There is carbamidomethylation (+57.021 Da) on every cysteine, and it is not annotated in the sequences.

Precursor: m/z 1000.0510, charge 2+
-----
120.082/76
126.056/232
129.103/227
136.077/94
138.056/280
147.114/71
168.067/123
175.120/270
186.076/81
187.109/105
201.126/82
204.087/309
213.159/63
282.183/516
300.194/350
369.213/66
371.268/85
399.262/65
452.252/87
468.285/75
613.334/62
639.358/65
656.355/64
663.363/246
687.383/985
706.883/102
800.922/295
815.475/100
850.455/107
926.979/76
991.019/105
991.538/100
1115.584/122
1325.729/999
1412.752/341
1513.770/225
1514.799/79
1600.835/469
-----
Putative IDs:
1. VSLVSTSPIDGQKPGTSGLR - 99%
Formula: C85H147N25O30
Theoretical neutral mass: 1998.0746 Da
Order taken from the database: V1-S2, S5-T6, P8-I9, D10-Q12, P14-L19
Matched peaks: y13 at 1325.729 | y7 at 687.383 | b3-H2O at 282.183 | y16 at 1600.835 | b3 at 300.194 | y14 at 1412.752 | y16(2+) at 800.922 | y1 at 175.120 | y13(2+) at 663.363 | y11 at 1115.584 | y17(2+) at 850.455 | b2 at 187.109 | y14(2+) at 706.883 | y8 at 815.475 | parent-NH3(2+) at 991.538 | a4 at 371.268 | internal SL at 201.126 | b5-H2O at 468.285 | b4 at 399.262 | b7-H2O at 656.355 | internal LV at 213.159

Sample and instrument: Organism of origin: Arabidopsis thaliana. Experimental condition: strain: Col-0; genotype: wild type; material: seedlings (cotyledons); treatment: lincomycin; time: 6 days after sowing; extract: soluble protein fraction. Digest: trypsin. Data were collected on Q Exactive.